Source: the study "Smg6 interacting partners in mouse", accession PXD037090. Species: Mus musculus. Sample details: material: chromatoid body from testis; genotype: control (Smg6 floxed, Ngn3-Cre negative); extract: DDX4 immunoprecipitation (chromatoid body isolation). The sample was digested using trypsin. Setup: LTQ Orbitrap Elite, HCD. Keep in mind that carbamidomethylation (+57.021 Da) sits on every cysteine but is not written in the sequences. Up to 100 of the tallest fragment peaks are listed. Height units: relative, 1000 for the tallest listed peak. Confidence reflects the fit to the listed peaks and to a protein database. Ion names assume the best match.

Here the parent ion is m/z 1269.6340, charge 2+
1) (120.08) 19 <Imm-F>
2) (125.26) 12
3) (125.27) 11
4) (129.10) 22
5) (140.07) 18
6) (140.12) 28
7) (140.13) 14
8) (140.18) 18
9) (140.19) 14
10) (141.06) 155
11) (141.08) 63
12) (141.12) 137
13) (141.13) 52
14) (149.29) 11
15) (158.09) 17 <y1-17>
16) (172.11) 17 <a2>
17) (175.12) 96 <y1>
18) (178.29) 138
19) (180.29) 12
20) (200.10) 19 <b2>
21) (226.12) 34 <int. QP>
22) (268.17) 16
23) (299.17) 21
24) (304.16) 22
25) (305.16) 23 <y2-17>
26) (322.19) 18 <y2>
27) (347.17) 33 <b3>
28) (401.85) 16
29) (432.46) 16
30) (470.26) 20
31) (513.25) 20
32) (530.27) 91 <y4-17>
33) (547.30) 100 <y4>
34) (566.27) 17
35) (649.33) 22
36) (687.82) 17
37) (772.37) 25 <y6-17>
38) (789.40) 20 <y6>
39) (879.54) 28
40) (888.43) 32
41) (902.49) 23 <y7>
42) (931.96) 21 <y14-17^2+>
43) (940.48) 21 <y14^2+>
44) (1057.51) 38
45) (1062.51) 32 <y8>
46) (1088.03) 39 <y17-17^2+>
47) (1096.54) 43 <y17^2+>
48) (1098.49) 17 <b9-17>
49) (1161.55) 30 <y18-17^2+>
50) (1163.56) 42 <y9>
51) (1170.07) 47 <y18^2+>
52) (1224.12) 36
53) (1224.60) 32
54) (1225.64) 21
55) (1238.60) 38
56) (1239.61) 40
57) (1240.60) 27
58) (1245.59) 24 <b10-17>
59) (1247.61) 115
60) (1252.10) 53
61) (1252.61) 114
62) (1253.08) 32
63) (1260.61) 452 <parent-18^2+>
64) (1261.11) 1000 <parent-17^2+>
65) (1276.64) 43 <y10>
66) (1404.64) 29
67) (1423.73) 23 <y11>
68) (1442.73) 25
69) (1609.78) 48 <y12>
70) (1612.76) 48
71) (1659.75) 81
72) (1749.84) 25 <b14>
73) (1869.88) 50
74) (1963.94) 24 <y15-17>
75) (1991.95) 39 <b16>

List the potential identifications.
* QAFPNTNRWFLTCINQPQFR, strong, 90%

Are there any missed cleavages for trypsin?
Missed after R8; count 1.

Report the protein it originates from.
Elongation factor 1-gamma (Eef1g, Q9D8N0), residues 182 to 201.